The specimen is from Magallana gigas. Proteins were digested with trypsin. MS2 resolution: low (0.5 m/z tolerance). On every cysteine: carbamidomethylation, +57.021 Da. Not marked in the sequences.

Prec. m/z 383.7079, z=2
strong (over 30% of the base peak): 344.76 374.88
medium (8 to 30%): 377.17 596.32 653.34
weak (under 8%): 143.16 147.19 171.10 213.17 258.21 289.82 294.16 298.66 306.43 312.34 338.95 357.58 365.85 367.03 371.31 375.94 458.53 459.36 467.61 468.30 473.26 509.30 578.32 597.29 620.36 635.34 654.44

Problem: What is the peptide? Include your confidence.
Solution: LGSSQFK, probability 0.99

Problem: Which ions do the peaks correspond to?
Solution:
  294.16 y2
  509.30 y4
  596.32 y5
  298.66 y5^2
  653.34 y6
  171.10 b2
  473.26 b5
  620.36 b6
  374.88 precursor-18^2
  597.29 y5 isotope
  654.44 y6 isotope

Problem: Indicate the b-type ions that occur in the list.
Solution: b2, b5 and b6.

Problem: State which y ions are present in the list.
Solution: y2, y4, y5 and y6.

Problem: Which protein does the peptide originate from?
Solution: Neural cell adhesion molecule 1 (A0A8W8L2H7), residues 209 to 215; the same sequence is also encoded elsewhere (other genes: 3).